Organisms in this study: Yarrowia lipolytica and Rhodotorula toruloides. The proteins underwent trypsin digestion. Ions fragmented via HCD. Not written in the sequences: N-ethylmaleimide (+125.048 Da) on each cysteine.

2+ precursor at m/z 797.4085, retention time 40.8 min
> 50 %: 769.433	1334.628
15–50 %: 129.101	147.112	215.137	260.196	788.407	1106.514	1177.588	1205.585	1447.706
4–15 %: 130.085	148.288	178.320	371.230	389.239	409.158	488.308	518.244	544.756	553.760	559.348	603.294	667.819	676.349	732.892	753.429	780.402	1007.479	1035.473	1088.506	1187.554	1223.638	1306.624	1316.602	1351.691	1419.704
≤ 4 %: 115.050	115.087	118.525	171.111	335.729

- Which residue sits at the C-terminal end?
  Lysine (K)

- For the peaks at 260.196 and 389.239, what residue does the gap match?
  Here the gap is 129.043, a match for glutamate (E) with its residue mass of 129.043.

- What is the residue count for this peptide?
  Peptide length = 13 residues.

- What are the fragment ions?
  m/z 1334.628: b11
m/z 788.407: prec-18^2+
m/z 1205.585: b10
m/z 260.196: y2
m/z 147.112: y1
m/z 1447.706: b12
m/z 1106.514: b9
m/z 129.101: y1-18
m/z 1177.588: a10
m/z 215.137: a2
m/z 1306.624: a11
m/z 732.892: y12^2+
m/z 1035.473: b8
m/z 389.239: y3
m/z 130.085: y1-17
m/z 667.819: b11^2+
m/z 371.230: y3-18
m/z 553.760: b9^2+
m/z 603.294: b10^2+
m/z 1316.602: b11-18
m/z 1088.506: b9-18
m/z 1223.638: y10
m/z 676.349: y11^2+
m/z 1187.554: b10-18
m/z 1351.691: y11
m/z 544.756: b9-18^2+
m/z 1007.479: a8
m/z 488.308: y4
m/z 559.348: y5
m/z 518.244: b8^2+

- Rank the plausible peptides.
  ELQSYREEAVELK
ID confidence: confident, 99%
Close rivals: nothing close

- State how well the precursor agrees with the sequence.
  The calculated m/z comes out at 797.4096, for an error of -1.4 ppm.